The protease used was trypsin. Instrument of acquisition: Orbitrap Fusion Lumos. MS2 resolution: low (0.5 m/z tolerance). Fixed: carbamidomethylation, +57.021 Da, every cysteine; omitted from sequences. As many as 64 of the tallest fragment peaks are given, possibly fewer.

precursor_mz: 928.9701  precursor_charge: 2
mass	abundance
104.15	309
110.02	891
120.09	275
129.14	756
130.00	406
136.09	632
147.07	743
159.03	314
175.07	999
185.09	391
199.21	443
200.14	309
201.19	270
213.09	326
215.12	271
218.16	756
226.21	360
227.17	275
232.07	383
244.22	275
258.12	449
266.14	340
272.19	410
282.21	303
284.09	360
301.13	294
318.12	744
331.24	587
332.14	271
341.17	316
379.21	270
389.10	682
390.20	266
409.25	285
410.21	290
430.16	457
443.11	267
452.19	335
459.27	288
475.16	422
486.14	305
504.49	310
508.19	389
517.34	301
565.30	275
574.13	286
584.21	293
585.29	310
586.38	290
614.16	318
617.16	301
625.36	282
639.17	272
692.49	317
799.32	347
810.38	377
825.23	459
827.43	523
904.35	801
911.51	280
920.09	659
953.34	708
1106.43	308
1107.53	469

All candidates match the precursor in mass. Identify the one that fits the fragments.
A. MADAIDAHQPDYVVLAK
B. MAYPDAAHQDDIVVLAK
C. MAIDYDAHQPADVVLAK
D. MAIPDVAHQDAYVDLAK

A - MADAIDAHQPDYVVLAK. b and y ion matches: 13 for A, 5 for B, 6 for C and 4 for D.

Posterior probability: 99%
Identified fragments:
| m/z | ion |
|---|---|
| 147.07 | y1 |
| 218.16 | y2 |
| 331.24 | y3 |
| 430.16 | y4 |
| 692.49 | y6 |
| 904.35 | y8 |
| 585.29 | y10 2+ |
| 318.12 | b3 |
| 389.10 | b4 |
| 617.16 | b6 |
| 825.23 | b8 |
| 953.34 | b9 |
| 129.14 | y1-H2O |
| 185.09 | b2-H2O |
| 175.07 | a2 |
| 920.09 | p-H2O 2+ |
| 110.02 | imm H |
| 136.09 | imm Y |